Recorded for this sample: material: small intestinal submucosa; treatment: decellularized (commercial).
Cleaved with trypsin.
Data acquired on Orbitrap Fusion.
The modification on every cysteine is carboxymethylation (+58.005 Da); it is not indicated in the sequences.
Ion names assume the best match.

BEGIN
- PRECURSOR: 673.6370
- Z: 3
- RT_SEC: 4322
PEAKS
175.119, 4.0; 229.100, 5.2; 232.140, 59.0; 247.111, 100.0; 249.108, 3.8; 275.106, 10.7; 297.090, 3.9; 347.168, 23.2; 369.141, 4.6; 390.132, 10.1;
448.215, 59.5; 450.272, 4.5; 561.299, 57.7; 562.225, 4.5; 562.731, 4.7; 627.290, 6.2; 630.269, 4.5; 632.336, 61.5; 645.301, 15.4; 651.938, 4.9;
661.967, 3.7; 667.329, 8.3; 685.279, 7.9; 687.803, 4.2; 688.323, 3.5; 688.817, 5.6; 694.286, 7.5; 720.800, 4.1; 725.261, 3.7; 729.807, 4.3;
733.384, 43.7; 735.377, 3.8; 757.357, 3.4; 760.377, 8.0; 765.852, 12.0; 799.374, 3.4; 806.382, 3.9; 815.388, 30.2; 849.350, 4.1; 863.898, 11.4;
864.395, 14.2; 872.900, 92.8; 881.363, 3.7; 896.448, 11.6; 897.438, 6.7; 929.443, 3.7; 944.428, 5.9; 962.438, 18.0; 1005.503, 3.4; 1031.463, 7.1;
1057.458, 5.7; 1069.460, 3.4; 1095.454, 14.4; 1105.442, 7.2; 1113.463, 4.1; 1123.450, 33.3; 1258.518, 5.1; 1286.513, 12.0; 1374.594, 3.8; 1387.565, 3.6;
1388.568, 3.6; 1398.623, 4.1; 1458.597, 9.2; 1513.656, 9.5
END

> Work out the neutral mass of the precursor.
Neutral mass: 2017.889 Da; formula: (m/z − 1.00728) × 3.

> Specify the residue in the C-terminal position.
That is arginine (R).

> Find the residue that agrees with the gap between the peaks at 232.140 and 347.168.
Observed difference: 115.028. Matching residue: asparagine (N) with deamidation. Residue mass: 115.027.

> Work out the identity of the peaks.
y_1 +R 175.119; y_2 +G 232.140; y_3 +N[+0.9840] 347.168; y_4 +T 448.215; y_5 +L 561.299; y_6 +A 632.336; y_7 +T 733.384; y_8 +Y 896.448; y_9 +C 1057.458; y_12 +PGY 1374.594; y_12^2 687.803; y_13^2 +R 765.852; y_14^2 +V 815.388; y_15^2 +D 872.900; y_16^2 +I 929.443; b_2 +CI 275.106; b_3 +D 390.132; b_5 +VR 645.301; b_7 +PG 799.374; b_8 +Y 962.438; b_9 +C 1123.450; b_9^2 562.225; b_10 +Y 1286.513; b_11 +T 1387.565; b_11^2 694.286; b_12 +A 1458.597; b_12^2 729.807; y_11-H2O^2 630.269; y_14-H2O^2 806.382; y_15-H2O^2 863.898; y_15-NH3^2 864.395; b_5-H2O 627.290; b_8-H2O 944.428; b_9-H2O 1105.442; b_11-H2O^2 685.279; b_12-H2O^2 720.800; a_2 247.111; a_9 1095.454; a_10 1258.518; b_9^2 isotope 562.731; b_11 isotope 1388.568

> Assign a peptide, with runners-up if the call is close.
CIDVRPGYCYTALTN[+0.9840]GR
Confidence in the match: 0.99
Not ruled out: nothing close

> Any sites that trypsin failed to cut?
Zero.